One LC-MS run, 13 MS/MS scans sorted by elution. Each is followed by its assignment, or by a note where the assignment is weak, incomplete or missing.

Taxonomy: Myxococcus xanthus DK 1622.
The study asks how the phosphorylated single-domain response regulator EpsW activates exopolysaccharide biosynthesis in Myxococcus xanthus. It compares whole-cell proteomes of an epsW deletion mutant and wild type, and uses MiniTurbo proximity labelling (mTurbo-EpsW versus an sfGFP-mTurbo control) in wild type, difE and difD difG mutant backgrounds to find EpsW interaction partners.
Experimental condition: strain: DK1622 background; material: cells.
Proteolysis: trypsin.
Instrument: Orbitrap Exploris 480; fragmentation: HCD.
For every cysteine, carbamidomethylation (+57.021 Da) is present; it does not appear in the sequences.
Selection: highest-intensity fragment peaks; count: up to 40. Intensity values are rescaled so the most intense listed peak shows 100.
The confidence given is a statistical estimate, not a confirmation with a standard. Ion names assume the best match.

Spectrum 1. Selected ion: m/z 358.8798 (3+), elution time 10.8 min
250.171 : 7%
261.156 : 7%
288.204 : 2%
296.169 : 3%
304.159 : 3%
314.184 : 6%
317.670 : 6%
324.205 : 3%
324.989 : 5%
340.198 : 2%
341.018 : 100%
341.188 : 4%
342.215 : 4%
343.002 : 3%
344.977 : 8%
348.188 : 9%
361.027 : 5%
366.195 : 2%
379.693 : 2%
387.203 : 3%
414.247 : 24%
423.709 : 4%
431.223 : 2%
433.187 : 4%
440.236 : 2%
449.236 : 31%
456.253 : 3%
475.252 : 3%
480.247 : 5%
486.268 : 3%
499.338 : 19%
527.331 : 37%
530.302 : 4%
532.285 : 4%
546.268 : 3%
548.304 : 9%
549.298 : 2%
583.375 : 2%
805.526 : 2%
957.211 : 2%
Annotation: 261.156 y2 +NK, 348.188 y3 +S, 449.236 y4 +T, 548.304 y5 +V, 414.247 b4, 527.331 b5 +I, 431.223 y4-H2O, 340.198 b3-NH3, 456.253 b9-NH3 2+, 499.338 a5
Leading candidate: TRVGIVTSNK, fairly high
Modified residues: none | Chemical formula: C45H83N15O15 | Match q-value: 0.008 | Protein: Small ribosomal subunit protein uS17 (rpsQ, Q1D766)

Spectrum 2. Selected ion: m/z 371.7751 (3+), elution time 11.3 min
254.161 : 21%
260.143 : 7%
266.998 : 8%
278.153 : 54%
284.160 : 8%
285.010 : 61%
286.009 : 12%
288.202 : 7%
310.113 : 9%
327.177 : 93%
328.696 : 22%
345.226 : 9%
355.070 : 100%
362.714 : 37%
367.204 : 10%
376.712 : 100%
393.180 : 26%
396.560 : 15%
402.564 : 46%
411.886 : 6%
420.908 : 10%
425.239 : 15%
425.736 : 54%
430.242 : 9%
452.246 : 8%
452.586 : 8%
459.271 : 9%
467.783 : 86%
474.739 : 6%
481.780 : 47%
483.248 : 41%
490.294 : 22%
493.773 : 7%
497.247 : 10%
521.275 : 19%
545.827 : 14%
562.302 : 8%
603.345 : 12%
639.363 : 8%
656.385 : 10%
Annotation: no ion series assigned
Leading candidate: no peptide assigned

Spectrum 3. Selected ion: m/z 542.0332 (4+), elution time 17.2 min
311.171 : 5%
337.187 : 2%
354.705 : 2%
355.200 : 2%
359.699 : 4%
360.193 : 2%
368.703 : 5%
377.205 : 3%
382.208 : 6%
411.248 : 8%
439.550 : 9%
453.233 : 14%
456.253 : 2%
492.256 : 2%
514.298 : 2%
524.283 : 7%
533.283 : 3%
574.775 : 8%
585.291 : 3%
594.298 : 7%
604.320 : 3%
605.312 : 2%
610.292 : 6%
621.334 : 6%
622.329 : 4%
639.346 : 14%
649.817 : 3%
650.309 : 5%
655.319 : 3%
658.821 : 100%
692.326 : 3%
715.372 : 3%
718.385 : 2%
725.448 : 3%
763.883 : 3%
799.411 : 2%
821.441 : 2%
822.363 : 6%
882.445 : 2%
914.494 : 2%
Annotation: no ion series assigned
Leading candidate: no confident match

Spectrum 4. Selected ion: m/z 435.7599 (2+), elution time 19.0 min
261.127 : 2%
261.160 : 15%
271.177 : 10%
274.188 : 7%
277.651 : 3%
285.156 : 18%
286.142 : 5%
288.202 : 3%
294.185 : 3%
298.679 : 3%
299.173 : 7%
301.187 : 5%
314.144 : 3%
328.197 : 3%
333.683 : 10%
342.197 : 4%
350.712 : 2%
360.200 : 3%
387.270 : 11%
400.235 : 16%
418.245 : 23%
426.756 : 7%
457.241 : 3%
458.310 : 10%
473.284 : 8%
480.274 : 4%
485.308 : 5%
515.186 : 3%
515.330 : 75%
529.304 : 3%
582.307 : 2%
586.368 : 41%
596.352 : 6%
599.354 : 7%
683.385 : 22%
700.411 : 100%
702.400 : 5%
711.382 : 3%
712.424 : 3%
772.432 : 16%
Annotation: 274.188 y2 +VR, 387.270 y3 +L, 458.310 y4 +A, 515.330 y5 +G, 586.368 y6 +A, 700.411 y7 +N, 350.712 y7 2+, 285.156 b3 +GIN, 683.385 y7-NH3, 342.197 y7-NH3 2+, 426.756 precursor-H2O 2+, 299.173 internal-INA, 314.144 internal-NAGA
Leading candidate: GINAGALVR, fairly high
Modified residues: none | Chemical formula: C37H67N13O11 | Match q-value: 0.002 | Protein: Alanine--tRNA ligase (alaS, Q1D084)

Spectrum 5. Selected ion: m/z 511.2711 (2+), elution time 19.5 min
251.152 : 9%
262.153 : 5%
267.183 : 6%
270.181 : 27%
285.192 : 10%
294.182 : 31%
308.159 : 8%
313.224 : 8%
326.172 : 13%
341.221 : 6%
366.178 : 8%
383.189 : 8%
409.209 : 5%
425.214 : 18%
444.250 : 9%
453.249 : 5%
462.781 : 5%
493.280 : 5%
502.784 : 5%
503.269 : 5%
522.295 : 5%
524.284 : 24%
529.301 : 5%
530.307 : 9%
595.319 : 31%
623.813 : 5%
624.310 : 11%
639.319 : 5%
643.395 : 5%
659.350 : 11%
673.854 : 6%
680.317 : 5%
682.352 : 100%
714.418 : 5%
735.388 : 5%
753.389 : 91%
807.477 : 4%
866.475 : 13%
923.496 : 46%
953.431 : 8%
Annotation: no ion series assigned
Leading candidate: M[Oxidation]TITAVDVR, low
Likely co-fragmented peptide: GKVSGNDTLHLDFK (3+, m/z 510.93): 285.192 b3, 294.182 y2, 409.209 y3, 522.295 y4, 659.350 y5

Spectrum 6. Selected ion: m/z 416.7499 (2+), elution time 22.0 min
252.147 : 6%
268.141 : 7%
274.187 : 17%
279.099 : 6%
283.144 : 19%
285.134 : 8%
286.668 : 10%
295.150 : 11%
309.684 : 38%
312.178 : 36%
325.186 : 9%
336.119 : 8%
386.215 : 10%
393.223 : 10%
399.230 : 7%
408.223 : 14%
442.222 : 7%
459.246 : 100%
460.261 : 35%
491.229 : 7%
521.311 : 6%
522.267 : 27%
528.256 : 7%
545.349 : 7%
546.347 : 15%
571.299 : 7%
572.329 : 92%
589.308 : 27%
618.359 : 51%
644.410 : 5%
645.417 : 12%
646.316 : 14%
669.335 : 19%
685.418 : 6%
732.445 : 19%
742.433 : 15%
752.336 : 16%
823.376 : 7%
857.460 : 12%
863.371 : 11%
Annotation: 408.223 y3 +NFK, 521.311 y4 +I, 618.359 y5 +P, 309.684 y5 2+
Leading candidate: LTPINFK, low
Likely co-fragmented peptide: TQRPYYDGIIFHR (4+, m/z 417.22): 312.178 y2, 386.215 b3, 459.246 y3, 572.329 y4, 685.418 y5, 742.433 y6, 857.460 y7

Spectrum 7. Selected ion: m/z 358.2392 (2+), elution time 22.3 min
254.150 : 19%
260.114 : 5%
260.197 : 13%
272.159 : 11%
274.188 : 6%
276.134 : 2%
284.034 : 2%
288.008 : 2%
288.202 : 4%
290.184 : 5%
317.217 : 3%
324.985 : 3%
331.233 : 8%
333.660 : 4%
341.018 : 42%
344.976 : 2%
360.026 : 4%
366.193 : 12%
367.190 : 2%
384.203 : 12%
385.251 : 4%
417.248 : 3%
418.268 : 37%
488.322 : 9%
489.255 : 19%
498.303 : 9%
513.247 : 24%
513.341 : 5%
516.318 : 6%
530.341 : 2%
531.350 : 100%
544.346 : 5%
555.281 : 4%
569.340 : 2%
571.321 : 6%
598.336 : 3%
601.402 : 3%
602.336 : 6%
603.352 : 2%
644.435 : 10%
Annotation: 260.197 y2 +LK, 331.233 y3 +A, 418.268 y4 +S, 531.350 y5 +L, 644.435 y6 +L, 385.251 b4, 513.341 y5-H2O, 254.150 internal-LSA-H2O, 272.159 internal-LSA
Leading candidate: ALLSALK, fairly high
Modified residues: none | Chemical formula: C33H62N8O9 | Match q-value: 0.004 | Protein: Sec translocon accessory complex subunit YajC (yajC, Q1D3B5)

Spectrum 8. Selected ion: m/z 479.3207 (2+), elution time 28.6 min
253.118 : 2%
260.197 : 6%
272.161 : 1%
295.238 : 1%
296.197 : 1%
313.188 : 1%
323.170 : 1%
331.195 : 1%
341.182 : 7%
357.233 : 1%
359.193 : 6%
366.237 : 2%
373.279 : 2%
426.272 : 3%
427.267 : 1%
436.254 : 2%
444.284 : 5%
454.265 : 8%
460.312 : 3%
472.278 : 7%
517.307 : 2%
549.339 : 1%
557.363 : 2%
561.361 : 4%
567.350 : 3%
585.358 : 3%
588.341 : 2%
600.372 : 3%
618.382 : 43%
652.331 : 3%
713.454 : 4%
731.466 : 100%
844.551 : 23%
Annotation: 260.197 y2 +LK, 373.279 y3 +I, 460.312 y4 +S, 561.361 y5 +T, 618.382 y6 +G, 731.466 y7 +I, 366.237 y7 2+, 844.551 y8 +L, 585.358 b6, 600.372 y6-H2O, 713.454 y7-H2O, 357.233 y7-H2O 2+, 567.350 b6-H2O, 557.363 a6, 272.161 internal-IGT, 359.193 internal-IGTS
Leading candidate: ILIGTSILK, high
Modified residues: none | Chemical formula: C45H84N10O12 | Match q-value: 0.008 | Protein: FHA domain protein (MXAN_2001, Q1DAT7)

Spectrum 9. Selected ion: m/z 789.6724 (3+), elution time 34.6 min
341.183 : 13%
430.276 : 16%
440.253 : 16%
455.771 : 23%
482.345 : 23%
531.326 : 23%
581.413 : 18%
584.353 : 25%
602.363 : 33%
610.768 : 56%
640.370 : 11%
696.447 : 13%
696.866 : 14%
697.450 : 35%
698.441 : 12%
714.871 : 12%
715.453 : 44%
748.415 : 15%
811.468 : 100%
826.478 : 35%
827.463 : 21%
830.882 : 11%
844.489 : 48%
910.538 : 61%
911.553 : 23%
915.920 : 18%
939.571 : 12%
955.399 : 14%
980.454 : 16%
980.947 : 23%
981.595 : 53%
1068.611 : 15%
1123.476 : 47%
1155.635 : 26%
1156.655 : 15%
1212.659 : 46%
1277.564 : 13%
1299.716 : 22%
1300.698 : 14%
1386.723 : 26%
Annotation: no ion series assigned
Leading candidate: no reliable match

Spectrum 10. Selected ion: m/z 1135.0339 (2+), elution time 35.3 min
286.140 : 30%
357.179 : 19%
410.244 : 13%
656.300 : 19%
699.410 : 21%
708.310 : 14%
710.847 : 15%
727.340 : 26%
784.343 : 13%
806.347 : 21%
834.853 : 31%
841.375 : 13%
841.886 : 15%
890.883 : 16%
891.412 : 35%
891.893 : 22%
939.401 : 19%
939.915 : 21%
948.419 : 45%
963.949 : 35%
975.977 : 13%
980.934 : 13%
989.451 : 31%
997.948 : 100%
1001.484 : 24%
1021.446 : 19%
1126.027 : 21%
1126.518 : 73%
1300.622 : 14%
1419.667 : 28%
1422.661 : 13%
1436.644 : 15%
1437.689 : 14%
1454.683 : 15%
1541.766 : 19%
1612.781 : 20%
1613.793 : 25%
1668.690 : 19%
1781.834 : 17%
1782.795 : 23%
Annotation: no ion series assigned
Leading candidate: no reliable match

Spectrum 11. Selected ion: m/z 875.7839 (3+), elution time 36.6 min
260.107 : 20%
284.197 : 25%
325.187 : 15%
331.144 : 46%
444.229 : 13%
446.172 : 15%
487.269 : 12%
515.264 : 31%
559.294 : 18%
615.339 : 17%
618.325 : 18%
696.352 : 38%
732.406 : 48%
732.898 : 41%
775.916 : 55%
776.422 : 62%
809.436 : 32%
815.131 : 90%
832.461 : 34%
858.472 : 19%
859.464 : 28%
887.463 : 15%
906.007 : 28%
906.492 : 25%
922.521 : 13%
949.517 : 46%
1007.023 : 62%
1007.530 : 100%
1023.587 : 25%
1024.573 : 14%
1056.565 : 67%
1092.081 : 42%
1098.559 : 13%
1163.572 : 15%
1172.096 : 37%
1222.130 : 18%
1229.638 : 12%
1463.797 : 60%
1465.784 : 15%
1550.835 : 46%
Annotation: no ion series assigned
Leading candidate: none found

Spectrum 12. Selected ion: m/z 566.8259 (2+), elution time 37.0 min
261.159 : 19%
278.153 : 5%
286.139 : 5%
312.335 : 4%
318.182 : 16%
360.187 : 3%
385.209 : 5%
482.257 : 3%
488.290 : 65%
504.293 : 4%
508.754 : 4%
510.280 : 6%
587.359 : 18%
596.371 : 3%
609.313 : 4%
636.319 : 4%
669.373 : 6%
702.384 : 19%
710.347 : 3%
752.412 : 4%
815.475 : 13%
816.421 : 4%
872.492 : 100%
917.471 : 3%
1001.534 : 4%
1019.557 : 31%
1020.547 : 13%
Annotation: no ion series assigned
Leading candidate: no peptide assigned

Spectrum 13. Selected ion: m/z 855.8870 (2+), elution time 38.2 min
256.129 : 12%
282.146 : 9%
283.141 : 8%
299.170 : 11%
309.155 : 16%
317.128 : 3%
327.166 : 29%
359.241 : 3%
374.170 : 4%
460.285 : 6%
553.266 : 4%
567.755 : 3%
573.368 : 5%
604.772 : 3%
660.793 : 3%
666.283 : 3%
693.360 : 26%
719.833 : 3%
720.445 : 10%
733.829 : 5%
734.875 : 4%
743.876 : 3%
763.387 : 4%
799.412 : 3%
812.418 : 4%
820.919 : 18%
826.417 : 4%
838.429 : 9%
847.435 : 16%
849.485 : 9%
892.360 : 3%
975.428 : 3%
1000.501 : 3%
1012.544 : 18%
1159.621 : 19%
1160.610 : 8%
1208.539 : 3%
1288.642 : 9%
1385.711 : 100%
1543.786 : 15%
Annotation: no ion series assigned
Leading candidate: no reliable match
Some peaks fit a peptide that may have been co-isolated: APGTPEFYEFITLAR (2+, m/z 856.44): 327.166 b4, 359.241 y3, 460.285 y4, 573.368 y5, 720.445 y6, 849.485 y7, 1012.544 y8, 1159.621 y9, 1385.711 y11, 1543.786 y13